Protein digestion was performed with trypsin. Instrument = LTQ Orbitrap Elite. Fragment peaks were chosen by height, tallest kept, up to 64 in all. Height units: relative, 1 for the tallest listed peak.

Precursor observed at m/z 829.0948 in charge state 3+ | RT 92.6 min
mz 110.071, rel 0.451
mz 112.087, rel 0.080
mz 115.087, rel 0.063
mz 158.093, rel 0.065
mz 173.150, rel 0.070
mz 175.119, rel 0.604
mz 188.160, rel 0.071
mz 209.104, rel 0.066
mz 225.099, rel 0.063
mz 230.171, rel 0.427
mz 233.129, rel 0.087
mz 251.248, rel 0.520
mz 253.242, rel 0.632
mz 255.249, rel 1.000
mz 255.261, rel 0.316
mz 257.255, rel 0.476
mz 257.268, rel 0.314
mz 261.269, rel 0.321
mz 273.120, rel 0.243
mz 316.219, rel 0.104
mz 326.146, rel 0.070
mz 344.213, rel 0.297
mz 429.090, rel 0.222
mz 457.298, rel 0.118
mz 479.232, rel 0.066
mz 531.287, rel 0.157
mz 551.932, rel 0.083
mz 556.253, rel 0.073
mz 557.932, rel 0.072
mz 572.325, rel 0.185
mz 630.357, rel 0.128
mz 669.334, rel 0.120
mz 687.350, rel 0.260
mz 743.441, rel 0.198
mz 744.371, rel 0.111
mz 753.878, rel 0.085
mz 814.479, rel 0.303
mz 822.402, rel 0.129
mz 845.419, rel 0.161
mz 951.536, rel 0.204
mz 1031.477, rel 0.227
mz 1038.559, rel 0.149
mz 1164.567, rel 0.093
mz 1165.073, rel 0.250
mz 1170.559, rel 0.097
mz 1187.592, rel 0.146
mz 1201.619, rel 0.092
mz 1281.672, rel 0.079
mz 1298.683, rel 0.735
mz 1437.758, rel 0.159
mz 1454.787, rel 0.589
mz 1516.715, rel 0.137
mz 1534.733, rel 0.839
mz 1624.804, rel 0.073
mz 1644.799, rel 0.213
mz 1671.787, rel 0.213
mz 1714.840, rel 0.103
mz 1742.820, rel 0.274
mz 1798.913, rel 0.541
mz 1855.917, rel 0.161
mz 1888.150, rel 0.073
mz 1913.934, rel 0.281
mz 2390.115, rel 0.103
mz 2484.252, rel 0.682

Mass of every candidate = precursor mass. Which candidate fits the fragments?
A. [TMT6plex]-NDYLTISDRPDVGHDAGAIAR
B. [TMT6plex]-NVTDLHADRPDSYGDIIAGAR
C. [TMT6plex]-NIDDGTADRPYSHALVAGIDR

Best fit: C

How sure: confident
Fragment matches: 110.071 imm. H, 112.087 imm. R-NH3, 158.093 y1-NH3, 175.119 y1, 209.104 HA internal, 225.099 SH internal, 230.171 cleaved tag, 273.120 y2-NH3, 316.219 a1, 344.213 b1, 457.298 b2, 531.287 y5, 556.253 PYSHA internal, 572.325 b3, 630.357 y6, 669.334 b4-H2O, 687.350 b4, 743.441 y7, 744.371 b5, 814.479 y8, 845.419 b6, 951.536 y9, 1031.477 b8, 1038.559 y10, 1170.559 b9-NH3, 1187.592 b9, 1201.619 y11, 1281.672 y12-NH3, 1298.683 y12, 1437.758 y13-NH3, 1454.787 y13, 1516.715 b12-H2O, 1534.733 b12, 1671.787 b13, 1714.840 a14, 1742.820 b14, 1798.913 y17, 1855.917 b15, 1913.934 y18